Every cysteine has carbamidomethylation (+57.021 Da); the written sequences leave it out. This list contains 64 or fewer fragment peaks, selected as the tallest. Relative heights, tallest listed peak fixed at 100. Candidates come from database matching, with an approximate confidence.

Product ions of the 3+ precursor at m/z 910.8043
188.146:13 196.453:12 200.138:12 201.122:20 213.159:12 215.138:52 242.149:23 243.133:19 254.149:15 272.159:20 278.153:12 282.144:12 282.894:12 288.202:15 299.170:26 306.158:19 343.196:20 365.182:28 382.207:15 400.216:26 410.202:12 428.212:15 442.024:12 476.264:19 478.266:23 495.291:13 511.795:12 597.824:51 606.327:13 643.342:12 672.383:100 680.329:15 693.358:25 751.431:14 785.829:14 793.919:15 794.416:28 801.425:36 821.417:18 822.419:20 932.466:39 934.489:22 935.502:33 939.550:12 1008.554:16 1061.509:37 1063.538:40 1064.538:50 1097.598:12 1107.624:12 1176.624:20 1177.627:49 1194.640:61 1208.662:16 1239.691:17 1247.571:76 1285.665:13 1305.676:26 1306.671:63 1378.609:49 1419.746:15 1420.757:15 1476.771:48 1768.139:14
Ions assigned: 306.158: y2 | 476.264: y4 | 672.383: y6 | 801.425: y7 | 932.466: y8 | 1061.509: y9 | 1247.571: y11 | 1378.609: y12 | 215.138: b2 | 272.159: b3 | 939.550: b10 | 1239.691: b13 | 254.149: b3-H2O | 751.431: b8-H2O | 242.149: int(AVA)
Ranking: {"TLGVDLVAVATQAIMGEEMEPVGLMR": 0.90}
Modifications: none
Theoretical neutral mass: 2729.3802 Da
Precursor error: +4.0 ppm
Share of listed intensity explained: 33%
Bond coverage: 12 of 25
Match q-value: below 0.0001
From protein: Multifunctional protein CAD (CAD, A0A671UBA5)
Species: Sparus aurata
Precursor neutral mass: 2729.391 Da
Residues the ladder does not order: T1-L2, V4-A10, T11-A13, G16-E17, P21-V22, G23-L24, M25-R26
Likely co-fragmented peptide: TLQGLEIELQSQLSMK, 2+, precursor 909.49. Ions: 278.153: y2 | 343.196: b3 | 365.182: y3 | 400.216: b4 | 478.266: y4 | 606.327: y5 | 693.358: y6 | 821.417: y7 | 1063.538: y9 | 1176.624: y10

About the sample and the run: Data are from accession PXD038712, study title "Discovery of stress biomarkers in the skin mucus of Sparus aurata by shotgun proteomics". Organism(s): Sparus aurata. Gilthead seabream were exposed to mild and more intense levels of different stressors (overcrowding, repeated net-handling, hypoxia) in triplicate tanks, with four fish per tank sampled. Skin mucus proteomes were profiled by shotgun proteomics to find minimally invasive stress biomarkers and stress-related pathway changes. Experimental condition: material: skin mucus; treatment: repeated net-handling. Proteolysis: trypsin. Spectrometer: Q Exactive.